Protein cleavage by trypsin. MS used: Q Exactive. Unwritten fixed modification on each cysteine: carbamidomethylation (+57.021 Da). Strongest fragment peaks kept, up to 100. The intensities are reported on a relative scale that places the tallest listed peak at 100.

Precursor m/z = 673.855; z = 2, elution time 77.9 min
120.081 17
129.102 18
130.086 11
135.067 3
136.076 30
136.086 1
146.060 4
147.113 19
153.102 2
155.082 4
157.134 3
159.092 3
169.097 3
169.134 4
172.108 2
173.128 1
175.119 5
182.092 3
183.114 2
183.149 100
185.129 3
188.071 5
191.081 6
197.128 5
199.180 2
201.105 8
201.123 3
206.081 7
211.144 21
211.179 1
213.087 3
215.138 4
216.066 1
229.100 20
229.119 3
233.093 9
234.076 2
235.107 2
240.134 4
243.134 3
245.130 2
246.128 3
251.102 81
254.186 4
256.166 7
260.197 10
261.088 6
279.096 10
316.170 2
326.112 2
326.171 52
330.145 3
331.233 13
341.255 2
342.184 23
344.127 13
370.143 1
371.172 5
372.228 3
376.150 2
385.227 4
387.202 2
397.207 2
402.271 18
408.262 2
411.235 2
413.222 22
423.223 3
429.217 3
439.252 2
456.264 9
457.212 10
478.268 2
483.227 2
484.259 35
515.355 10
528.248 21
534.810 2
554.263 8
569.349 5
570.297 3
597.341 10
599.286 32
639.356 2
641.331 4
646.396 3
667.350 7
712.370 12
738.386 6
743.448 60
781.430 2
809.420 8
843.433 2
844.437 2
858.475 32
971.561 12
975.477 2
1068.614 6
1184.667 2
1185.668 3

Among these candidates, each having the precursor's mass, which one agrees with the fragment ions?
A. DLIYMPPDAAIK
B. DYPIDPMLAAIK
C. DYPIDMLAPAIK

B, DYPIDPMLAAIK. Tally of matched b and y ions: 5 for A, 14 for B and 11 for C.

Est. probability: 0.99
Fragment assignments:
mz,ion
129.102,y1-H2O
130.086,y1-NH3
136.076,imm(Y)
147.113,y1
251.102,a2
256.166,internal LAA
260.197,y2
261.088,b2-H2O
279.096,b2
316.170,internal MLA
326.171,internal PID
331.233,y3
342.184,internal PML
344.127,internal DPM
372.228,y7²⁺
376.150,b3
402.271,y4
413.222,internal PMLA
423.223,internal PIDP
457.212,internal IDPM
484.259,internal PMLAA
515.355,y5
534.810,y10²⁺
554.263,internal PIDPM
597.341,internal PMLAAI
646.396,y6
667.350,internal PIDPML
743.448,y7
858.475,y8
971.561,y9
1068.614,y10